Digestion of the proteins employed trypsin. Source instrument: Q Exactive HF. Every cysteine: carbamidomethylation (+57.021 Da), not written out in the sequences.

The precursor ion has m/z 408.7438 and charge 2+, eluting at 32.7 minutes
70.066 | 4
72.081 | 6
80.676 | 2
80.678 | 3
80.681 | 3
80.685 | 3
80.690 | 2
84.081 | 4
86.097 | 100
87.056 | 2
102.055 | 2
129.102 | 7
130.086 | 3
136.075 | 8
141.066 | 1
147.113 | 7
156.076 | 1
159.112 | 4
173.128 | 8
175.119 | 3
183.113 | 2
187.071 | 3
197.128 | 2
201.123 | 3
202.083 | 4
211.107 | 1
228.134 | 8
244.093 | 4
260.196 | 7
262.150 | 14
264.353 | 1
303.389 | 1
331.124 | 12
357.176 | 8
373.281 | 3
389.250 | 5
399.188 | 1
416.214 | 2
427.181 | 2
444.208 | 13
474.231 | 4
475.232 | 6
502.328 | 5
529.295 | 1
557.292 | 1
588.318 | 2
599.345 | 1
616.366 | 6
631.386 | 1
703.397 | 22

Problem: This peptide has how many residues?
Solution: 7 residues long.

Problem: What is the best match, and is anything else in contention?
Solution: LSNELIK
Probability: 0.99

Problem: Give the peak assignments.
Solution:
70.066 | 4 [unknown]
72.081 | 6 [unknown]
80.676 | 2 [unknown]
80.678 | 3 [unknown]
80.681 | 3 [unknown]
80.685 | 3 [unknown]
80.690 | 2 [unknown]
84.081 | 4 [Imm-K-NH3]
86.097 | 100 [Imm-L/I]
87.056 | 2 [Imm-N]
102.055 | 2 [Imm-E]
129.102 | 7 [y1-H2O]
130.086 | 3 [y1-NH3]
136.075 | 8 [unknown]
141.066 | 1 [unknown]
147.113 | 7 [y1]
156.076 | 1 [unknown]
159.112 | 4 [unknown]
173.128 | 8 [a2]
175.119 | 3 [unknown]
183.113 | 2 [b2-H2O]
187.071 | 3 [unknown]
197.128 | 2 [unknown]
201.123 | 3 [b2]
202.083 | 4 [int. SN]
211.107 | 1 [unknown]
228.134 | 8 [unknown]
244.093 | 4 [int. NE]
260.196 | 7 [y2]
262.150 | 14 [unknown]
264.353 | 1 [unknown]
303.389 | 1 [unknown]
331.124 | 12 [int. SNE]
357.176 | 8 [int. NEL]
373.281 | 3 [y3]
389.250 | 5 [unknown]
399.188 | 1 [unknown]
416.214 | 2 [a4]
427.181 | 2 [b4-NH3]
444.208 | 13 [b4]
474.231 | 4 [unknown]
475.232 | 6 [unknown]
502.328 | 5 [y4]
529.295 | 1 [a5]
557.292 | 1 [b5]
588.318 | 2 [unknown]
599.345 | 1 [y5-NH3]
616.366 | 6 [y5]
631.386 | 1 [unknown]
703.397 | 22 [y6]

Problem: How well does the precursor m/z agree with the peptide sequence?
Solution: That is an error of -2.7 ppm, since the calculated m/z is 408.7449.